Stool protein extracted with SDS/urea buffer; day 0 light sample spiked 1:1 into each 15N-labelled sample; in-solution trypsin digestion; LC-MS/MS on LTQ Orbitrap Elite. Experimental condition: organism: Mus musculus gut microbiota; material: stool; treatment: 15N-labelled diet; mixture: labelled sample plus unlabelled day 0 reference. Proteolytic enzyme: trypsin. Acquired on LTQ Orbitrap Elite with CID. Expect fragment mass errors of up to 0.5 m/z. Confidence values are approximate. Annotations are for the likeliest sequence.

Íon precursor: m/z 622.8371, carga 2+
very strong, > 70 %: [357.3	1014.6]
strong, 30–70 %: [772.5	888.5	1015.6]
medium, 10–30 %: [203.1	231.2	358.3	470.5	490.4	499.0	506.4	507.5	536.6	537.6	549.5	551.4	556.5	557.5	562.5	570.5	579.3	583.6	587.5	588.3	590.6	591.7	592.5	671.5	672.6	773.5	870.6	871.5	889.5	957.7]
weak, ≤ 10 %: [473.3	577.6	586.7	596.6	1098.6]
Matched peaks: 357.3 -> y3 +PLK | 470.5 -> y4 +I | 671.5 -> y6 +SN | 772.5 -> y7 +T | 957.7 -> y9 +GQ | 1014.6 -> y10 +G | 557.5 -> y11(2+) +V | 231.2 -> b2 +MV | 473.3 -> b5 +GGQ | 888.5 -> b9 | 1098.6 -> b11 +PL | 358.3 -> y3 isotope | 672.6 -> y6 isotope | 773.5 -> y7 isotope | 889.5 -> b9 isotope | 1015.6 -> y10 isotope
Peptide call: MVGGQTSNIPLK
Reliability: near certain
Not ruled out: none in contention
Formula: C53H93N15O17S | Theoretical neutral mass: 1243.6595 Da | Precursor error: +0.2 ppm | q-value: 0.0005 | Measured neutral mass: 1243.660 Da | Order taken from the database: G4-Q5, S7-N8, P10-L11